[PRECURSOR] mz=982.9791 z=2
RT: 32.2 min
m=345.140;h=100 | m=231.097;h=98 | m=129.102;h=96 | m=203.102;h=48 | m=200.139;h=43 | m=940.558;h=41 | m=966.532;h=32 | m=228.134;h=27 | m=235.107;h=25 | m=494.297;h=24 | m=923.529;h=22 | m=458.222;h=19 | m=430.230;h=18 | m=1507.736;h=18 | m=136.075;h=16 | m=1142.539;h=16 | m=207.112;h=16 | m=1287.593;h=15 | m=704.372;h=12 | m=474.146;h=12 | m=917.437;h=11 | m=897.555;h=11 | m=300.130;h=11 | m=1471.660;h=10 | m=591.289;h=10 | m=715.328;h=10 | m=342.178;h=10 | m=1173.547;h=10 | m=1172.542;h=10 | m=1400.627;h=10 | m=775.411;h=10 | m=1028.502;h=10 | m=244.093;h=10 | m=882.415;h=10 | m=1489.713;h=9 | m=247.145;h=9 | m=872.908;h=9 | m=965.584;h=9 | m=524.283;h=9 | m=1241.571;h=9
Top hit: TENLNDDEKLNNAKYAI - 90%
Mods: none; Calculated mass: 1963.9487 Da; Precursor error: -2.6 ppm; Matched intensity: 63%; Bond coverage: 7 of 16; Protein's organism: Homo sapiens; Neutral mass: 1963.944 Da; Order taken from the database: T1-E2, N5-L10, K14-A16
Ion assignments: {"345.140": "b3", "231.097": "b2", "203.102": "a2", "200.139": "internal AK", "228.134": "internal NL", "235.107": "internal YA", "494.297": "y4", "458.222": "b4", "430.230": "a4", "1507.736": "y13", "136.075": "imm. Y", "207.112": "internal YA-28", "474.146": "internal NDDE", "917.437": "b16^2", "300.130": "internal NNA", "1471.660": "b13", "342.178": "internal NLN", "1173.547": "b10 iso1", "1172.542": "b10", "1400.627": "b12", "244.093": "internal EN", "1489.713": "y13-18", "872.908": "b15-18^2"}

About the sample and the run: The sample comes from Homo sapiens. The sample: clinical group: histologically normal; time: adult; material: natural killer cells; extract: basic reversed-phase peptide fractionation; method: basic reversed-phase fractionation, LTQ Orbitrap Elite; fraction: 16. Fragmentation = HCD.